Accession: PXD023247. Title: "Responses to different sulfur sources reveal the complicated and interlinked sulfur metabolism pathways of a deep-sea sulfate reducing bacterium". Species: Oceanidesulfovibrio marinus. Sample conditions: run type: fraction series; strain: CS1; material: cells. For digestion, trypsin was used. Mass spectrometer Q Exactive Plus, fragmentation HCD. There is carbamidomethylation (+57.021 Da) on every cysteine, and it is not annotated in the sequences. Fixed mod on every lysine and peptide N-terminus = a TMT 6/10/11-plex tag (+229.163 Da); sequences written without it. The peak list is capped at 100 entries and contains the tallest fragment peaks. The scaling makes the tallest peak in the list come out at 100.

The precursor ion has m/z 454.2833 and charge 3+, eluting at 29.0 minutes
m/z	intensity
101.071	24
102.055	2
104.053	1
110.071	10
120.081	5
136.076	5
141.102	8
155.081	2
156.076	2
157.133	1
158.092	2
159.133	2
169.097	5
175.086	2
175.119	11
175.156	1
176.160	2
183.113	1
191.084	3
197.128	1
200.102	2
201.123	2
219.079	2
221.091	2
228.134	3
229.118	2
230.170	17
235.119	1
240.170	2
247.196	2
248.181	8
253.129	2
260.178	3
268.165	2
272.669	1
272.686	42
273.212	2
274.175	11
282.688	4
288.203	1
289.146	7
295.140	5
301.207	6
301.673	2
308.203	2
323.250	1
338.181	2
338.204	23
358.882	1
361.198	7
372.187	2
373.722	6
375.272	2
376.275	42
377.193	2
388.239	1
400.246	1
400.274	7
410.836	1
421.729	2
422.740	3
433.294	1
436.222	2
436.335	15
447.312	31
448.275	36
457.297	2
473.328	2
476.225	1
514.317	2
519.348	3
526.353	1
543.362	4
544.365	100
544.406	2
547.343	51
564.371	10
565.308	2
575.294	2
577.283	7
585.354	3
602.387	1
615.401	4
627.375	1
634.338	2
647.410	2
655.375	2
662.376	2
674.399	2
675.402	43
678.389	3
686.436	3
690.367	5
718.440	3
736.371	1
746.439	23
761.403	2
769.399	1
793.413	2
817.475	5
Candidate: AFVQAAPAK (99%)
PTMs: only the fixed ones
Chemical formula: C58[13C]8H107N13[15N]2O15
Error: +0.0 ppm
Bond coverage: 8 of 8
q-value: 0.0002
From protein: Tetratricopeptide repeat protein (DQK91_15020, A0A6P1ZE75)
Protein positions: 86-94
Species: Oceanidesulfovibrio marinus
Residues the ladder does not order: none
Peak labels:
101.07,immonium Q
120.08,immonium F
141.10,internal AP-28
169.10,internal AP
200.10,internal QA
228.13,internal VQ
230.17,whole tag
272.69,y3^2
273.21,a1
301.21,b1
308.20,y4^2
376.28,y1
447.31,y2
448.28,b2
519.35,a3
526.35,y3-18
544.37,y3
547.34,b3
615.40,y4
647.41,a4
675.40,b4
686.44,y5
718.44,a5
746.44,b5
817.48,b6